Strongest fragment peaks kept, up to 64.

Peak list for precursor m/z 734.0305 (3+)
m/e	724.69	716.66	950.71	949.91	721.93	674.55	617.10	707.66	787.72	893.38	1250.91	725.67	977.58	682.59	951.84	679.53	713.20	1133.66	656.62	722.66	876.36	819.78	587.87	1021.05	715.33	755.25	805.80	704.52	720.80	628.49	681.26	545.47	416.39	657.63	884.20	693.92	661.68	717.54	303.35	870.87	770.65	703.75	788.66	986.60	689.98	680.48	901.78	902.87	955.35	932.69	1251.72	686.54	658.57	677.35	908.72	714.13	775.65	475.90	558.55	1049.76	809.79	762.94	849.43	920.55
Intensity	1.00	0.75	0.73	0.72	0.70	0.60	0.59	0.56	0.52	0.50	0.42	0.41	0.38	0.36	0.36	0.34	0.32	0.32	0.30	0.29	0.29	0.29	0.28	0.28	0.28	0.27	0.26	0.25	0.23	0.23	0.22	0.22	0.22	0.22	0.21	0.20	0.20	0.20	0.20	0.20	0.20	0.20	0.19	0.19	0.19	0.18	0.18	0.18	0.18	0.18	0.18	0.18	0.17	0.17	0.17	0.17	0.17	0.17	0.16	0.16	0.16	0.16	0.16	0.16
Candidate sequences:
1. LTDNFLDGTSSVYLEELQR (very strong)
PTMs: none | Molecular formula: C96H150N24O35 | Theoretical neutral mass: 2199.0695 Da | Matched intensity: 46% | Bond coverage: 10 of 18 | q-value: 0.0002 | Observed mass: 2199.070 Da
Annotated peaks: 950.71 is y7, 949.91 is b17 2+, 674.55 is y5, 617.10 is b12-H2O 2+, 707.66 is b13 2+, 787.72 is y6, 893.38 is b16 2+, 1250.91 is b12, 977.58 is b9, 951.84 is y7 M+1, 656.62 is y5-H2O, 819.78 is b7 or b15-H2O 2+, 755.25 is b14-H2O 2+, 805.80 is y14 2+, 704.52 is b6, 545.47 is y4, 416.39 is y3, 884.20 is b16-H2O 2+, 303.35 is y2, 770.65 is y6-NH3, 788.66 is y6 M+1, 932.69 is y7-H2O, 1251.72 is b12 M+1, 686.54 is b6-H2O, 475.90 is y7 2+, 1049.76 is y8

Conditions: Sample: Selaginella moellendorffii. Experimental condition: run type: fraction series; material: green tissue; extract: native protein extract, size exclusion chromatography; fraction: SEC fraction 05. The digestion used trypsin. The instrument was Orbitrap Fusion Lumos. The fragment scans are low resolution (about ±0.5 m/z).